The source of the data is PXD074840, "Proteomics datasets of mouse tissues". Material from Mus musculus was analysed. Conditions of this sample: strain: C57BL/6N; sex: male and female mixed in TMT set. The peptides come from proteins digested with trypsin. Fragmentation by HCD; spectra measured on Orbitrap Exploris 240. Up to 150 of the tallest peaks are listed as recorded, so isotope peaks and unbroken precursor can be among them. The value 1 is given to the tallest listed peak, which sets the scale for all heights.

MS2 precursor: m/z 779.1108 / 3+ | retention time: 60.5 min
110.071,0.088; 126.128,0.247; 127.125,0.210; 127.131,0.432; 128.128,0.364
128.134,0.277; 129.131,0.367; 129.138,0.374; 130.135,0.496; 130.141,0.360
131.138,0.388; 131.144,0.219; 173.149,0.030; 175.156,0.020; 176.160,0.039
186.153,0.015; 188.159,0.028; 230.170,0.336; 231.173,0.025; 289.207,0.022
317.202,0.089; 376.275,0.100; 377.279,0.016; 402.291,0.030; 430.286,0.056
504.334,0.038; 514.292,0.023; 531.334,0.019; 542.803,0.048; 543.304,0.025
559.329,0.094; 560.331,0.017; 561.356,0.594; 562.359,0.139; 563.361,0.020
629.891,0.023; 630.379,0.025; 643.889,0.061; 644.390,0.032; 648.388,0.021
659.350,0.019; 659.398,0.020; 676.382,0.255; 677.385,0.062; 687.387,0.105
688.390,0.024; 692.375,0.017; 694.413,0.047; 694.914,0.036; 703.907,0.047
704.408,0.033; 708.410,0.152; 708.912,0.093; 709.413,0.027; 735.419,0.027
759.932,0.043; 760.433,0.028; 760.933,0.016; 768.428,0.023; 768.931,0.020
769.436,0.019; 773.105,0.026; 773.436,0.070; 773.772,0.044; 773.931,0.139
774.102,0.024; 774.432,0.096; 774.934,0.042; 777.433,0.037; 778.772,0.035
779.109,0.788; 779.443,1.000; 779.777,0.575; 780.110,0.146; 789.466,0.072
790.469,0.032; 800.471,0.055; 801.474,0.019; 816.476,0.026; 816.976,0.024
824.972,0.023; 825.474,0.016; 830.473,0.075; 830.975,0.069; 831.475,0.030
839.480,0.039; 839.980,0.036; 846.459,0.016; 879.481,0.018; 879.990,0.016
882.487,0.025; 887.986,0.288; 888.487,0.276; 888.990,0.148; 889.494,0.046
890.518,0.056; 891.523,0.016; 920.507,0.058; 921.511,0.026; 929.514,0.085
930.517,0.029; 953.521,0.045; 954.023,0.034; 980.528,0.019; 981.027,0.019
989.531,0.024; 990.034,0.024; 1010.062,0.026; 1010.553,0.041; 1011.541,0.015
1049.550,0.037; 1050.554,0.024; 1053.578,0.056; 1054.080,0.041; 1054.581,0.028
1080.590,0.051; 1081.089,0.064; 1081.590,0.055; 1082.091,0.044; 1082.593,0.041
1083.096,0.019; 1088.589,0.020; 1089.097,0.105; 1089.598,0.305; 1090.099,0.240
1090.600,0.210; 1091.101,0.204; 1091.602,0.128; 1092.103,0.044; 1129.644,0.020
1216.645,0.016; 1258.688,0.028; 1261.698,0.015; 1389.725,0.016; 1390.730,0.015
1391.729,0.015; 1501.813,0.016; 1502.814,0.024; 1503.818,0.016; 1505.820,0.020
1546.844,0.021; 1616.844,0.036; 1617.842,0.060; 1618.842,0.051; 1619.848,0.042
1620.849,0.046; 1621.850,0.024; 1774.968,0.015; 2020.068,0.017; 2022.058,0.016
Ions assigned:
  126.128 reporter
  127.125 reporter
  127.131 reporter
  128.128 reporter
  128.134 reporter
  129.131 reporter
  129.138 reporter
  130.135 reporter
  130.141 reporter
  131.138 reporter
  131.144 reporter
  230.170 tag ion
  231.173 tag ion M+1
  289.207 a1
  317.202 b1
  376.275 y1
  377.279 y1 M+1
  402.291 a2
  430.286 b2
  504.334 y2
  531.334 a3
  559.329 b3
  560.331 b3 M+1
  561.356 y3
  562.359 y3 M+1
  563.361 y3 M+2
  643.889 b7²⁺
  644.390 b7²⁺ M+1
  659.350 y4-NH3
  676.382 y4
  677.385 y4 M+1
  687.387 b4
  688.390 b4 M+1
  703.907 y8²⁺
  704.408 y8²⁺ M+1
  708.410 b8²⁺
  708.912 b8²⁺ M+1
  709.413 b8²⁺ M+2
  768.428 y9²⁺
  768.931 y9²⁺ M+1
  769.436 y9²⁺ M+2
  773.105 precursor-H2O³⁺
  773.436 precursor-NH3³⁺
  773.772 precursor-NH3³⁺ M+1
  773.931 b9²⁺
  774.102 precursor-NH3³⁺ M+2
  774.432 b9²⁺ M+1
  774.934 b9²⁺ M+2
  779.109 precursor³⁺
  779.443 precursor³⁺ M+1
  779.777 precursor³⁺ M+2
  780.110 precursor³⁺ M+3
  789.466 y5
  790.469 y5 M+1
  800.471 b5
  801.474 b5 M+1
  824.972 y10²⁺
  825.474 y10²⁺ M+1
  830.473 b10²⁺
  830.975 b10²⁺ M+1
  831.475 b10²⁺ M+2
  879.481 b11-NH3²⁺
  879.990 b11-NH3²⁺ M+1
  887.986 b11²⁺
  888.487 b11²⁺ M+1
  888.990 b11²⁺ M+2
  889.494 b11²⁺ M+3
  920.507 y6
  921.511 y6 M+1
  929.514 b6
  930.517 b6 M+1
  953.521 y12²⁺
  954.023 y12²⁺ M+1
  980.528 b13²⁺
  981.027 b13²⁺ M+1
  1010.062 y13²⁺
  1049.550 y7
  1050.554 y7 M+1
  1546.844 b9
  1774.968 b11
Interpretation: [+229.1629]-SIEQLEK[+229.1629]EMLN[+0.9840]GQK[+229.1629] (almost certain, 99%)
Chemical formula: C93[13C]12H178N21[15N]3O32S; Monoisotopic mass: 2334.3073 Da; Organism: Mus musculus; Stretches of unproven order: none